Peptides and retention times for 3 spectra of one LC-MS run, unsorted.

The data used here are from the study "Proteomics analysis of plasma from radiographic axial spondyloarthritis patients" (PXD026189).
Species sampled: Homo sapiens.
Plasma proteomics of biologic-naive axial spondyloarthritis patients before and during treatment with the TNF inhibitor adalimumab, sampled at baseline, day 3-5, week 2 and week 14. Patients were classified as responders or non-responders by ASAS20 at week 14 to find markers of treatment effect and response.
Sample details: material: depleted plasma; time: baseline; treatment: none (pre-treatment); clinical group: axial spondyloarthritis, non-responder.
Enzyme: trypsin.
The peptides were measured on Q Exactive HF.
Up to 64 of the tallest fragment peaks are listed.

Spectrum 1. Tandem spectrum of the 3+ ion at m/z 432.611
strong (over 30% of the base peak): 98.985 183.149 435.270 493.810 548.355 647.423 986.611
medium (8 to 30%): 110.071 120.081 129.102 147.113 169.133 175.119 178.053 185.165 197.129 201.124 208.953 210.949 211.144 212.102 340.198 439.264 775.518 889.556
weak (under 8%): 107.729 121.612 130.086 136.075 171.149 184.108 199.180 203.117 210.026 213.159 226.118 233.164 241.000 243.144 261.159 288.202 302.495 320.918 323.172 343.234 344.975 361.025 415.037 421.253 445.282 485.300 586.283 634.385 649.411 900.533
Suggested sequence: VPIPNKVIFIR - very strong, 99%
Peak annotations: 183.149: internal PI-CO; 548.355: y4; 493.810: y8 2+; 647.423: y5; 435.270: y3; 986.611: y8; 211.144: internal PI; 212.102: internal PN; 175.119: y1; 120.081: F immonium; 197.129: b2; 340.198: internal PNK; 775.518: y6; 439.264: internal PNKV; 889.556: y7; 169.133: a2; 185.165: internal VI-CO; 445.282: y7 2+; 288.202: y2; 243.144: internal NK; 213.159: internal VI; 485.300: y8-NH3 2+; 184.108: internal PN-CO; 233.164: internal IF-CO; 261.159: internal IF
Recorded at 55.8 min

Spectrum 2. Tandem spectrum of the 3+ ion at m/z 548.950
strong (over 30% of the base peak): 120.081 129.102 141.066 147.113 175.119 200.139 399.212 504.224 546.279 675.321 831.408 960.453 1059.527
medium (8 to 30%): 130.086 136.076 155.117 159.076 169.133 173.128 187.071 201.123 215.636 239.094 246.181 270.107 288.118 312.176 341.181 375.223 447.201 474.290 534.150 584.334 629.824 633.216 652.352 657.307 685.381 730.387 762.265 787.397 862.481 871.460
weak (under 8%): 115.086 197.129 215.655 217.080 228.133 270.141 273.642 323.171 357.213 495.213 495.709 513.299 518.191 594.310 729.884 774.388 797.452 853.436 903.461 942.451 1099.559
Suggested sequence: ADTVAKVQ(+0.98)GVEFSHR - very strong, 99%
Peak annotations: 546.279: y4; 675.321: y5; 399.212: y3; 960.453: y8; 175.119: y1; 200.139: internal AK; 831.408: y7; 1059.527: y9; 120.081: F immonium; 187.071: b2; 159.076: a2; 173.128: internal TV-CO; 288.118: b3; 629.824: y11 2+; 270.107: b3-H2O; 871.460: b9; 201.123: internal TV; 787.397: y14 2+; 312.176: y2; 657.307: y5-H2O; 730.387: y13 2+ M+1; 685.381: b7; 774.388: y6; 273.642: y4 2+; 729.884: y13 2+; 357.213: internal KVQ(+0.98); 942.451: y8-H2O; 853.436: b9-H2O; 217.080: internal DT; 594.310: y10 2+; 1099.559: b11
Recorded at 32.2 min

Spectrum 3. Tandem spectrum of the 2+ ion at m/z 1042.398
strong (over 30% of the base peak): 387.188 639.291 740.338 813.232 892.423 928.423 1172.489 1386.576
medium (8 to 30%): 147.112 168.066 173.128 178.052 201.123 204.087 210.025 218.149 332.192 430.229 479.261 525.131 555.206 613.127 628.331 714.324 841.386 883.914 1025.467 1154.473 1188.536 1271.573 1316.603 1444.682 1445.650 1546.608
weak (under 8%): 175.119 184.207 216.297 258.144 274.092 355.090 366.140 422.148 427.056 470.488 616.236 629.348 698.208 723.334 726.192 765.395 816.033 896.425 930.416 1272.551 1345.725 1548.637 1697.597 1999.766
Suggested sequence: SLGEC(+47.98)C(+57.02)DVEDSTTC(+57.02)FNAK - strong, 90%
Peak annotations: 1172.489: y10; 1386.576: y12; 928.423: y8; 639.291: y5; 813.232: b7; 740.338: y6; 387.188: b4; 479.261: y4; 841.386: y7; 332.192: y3; 173.128: a2; 1271.573: y11; 218.149: y2; 201.123: b2; 1154.473: y10-H2O; 147.112: y1; 1546.608: y13; 698.208: b6; 258.144: b3; 1697.597: y14; 427.056: internal C(+47.98)C(+57.02)D; 422.148: internal C(+57.02)FN
Recorded at 57.0 min